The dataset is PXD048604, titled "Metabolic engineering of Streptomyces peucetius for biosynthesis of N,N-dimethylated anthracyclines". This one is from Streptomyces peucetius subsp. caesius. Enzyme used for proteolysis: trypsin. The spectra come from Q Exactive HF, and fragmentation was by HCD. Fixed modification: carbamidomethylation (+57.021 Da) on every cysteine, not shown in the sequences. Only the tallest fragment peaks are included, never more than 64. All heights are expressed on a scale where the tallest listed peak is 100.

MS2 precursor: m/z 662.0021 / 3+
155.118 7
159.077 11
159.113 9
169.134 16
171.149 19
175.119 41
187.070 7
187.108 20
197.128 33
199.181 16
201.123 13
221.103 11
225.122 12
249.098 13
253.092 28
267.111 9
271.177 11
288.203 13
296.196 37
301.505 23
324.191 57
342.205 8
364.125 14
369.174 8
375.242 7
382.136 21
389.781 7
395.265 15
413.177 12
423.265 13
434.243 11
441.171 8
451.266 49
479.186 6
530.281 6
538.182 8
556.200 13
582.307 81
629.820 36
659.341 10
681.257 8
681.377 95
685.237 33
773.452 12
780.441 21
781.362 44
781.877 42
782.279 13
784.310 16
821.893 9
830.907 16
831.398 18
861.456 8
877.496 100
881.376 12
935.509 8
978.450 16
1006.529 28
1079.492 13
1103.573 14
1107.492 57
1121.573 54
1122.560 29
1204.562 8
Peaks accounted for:
m/z 159.11: int(VS-CO)
m/z 175.12: y1
m/z 187.11: int(VS)
m/z 197.13: a2
m/z 225.12: b2
m/z 249.10: int(EH-H2O)
m/z 253.09: int(HD)
m/z 267.11: int(EH)
m/z 271.18: y2-NH3
m/z 288.20: y2
m/z 296.20: a3
m/z 324.19: b3
m/z 364.13: int(EHD-H2O)
m/z 382.14: int(EHD)
m/z 395.27: a4
m/z 423.27: b4
m/z 434.24: y3-NH3
m/z 441.17: int(SSEH)
m/z 451.27: y3
m/z 479.19: int(HDEP)
m/z 582.31: y4
m/z 629.82: y10^2
m/z 681.38: y5
m/z 780.44: y6
m/z 781.36: y13^2
m/z 821.89: y14-H2O^2
m/z 830.91: y14^2
m/z 877.50: y7
m/z 978.45: b9
m/z 1006.53: y8
m/z 1103.57: y9-H2O
m/z 1107.49: b10
m/z 1121.57: y9
m/z 1204.56: b11
Potential peptides:
- (pyro)-QLVVSSEHDEPVVMYLR (confidence 99%)
Modified residues: cyclisation to pyroglutamate on the N-terminus
Calculated mass: 1982.9772 Da
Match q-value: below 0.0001
Observed mass: 1982.984 Da